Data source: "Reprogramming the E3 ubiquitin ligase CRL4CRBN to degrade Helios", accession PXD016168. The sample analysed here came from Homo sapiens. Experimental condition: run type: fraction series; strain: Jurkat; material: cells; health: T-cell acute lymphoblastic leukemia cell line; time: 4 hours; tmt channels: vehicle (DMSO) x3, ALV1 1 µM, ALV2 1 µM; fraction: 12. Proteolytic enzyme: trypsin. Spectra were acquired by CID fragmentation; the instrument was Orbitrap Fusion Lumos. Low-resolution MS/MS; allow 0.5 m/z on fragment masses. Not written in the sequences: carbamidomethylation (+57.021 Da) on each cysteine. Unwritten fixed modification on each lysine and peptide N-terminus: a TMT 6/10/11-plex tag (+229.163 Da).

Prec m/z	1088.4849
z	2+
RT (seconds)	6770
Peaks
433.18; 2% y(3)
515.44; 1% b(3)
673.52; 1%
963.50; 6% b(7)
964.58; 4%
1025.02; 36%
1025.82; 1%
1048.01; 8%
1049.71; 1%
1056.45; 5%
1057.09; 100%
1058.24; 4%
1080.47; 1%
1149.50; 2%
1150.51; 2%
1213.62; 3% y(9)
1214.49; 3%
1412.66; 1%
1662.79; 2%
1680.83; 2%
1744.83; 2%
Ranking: {"GVESVFDIM[Oxidation]EM[Oxidation]EDEER": "60%", "anything else": "40%"}